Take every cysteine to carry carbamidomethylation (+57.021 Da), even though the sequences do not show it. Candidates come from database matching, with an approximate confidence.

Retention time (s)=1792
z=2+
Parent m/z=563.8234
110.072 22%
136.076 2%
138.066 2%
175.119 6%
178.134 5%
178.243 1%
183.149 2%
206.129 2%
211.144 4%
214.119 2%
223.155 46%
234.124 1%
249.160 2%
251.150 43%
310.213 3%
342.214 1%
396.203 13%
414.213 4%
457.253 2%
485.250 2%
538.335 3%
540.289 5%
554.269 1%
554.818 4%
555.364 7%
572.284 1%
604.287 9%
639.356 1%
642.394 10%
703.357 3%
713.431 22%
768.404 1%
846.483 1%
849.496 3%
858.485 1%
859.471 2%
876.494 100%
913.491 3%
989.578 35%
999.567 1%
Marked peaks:
- y1, 175.119
- y5, 555.364
- y6, 642.394
- y7, 713.431
- y8, 876.494
- y9, 989.578
- b2, 251.150
- b3, 414.213
- b4, 485.250
- b5, 572.284
- b7, 768.404
- y3-NH3, 342.214
- y5-NH3, 538.335
- y8-H2O, 858.485
- y8-NH3, 859.471
- b3-H2O, 396.203
- b5-H2O, 554.269
- a2, 223.155
- a4, 457.253
- p-H2O 2+, 554.818
- PVL internal, 310.213
- immonium H, 110.072
- immonium Y, 136.076
Likeliest peptide: HLYASPVLAR (confident, 99%)
Modifications: none; Elemental formula: C52H83N15O13; Cleavages seen: 7 of 9; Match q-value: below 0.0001; Precursor neutral mass: 1125.632 Da; Stretches of unproven order: P6-V7, L8-A9

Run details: Organism(s): Moorella thermoacetica ATCC 39073. Sample details: strain: ATCC 39073. Proteins were cut into peptides with trypsin. Instrument: Orbitrap Fusion Lumos; fragmentation: HCD.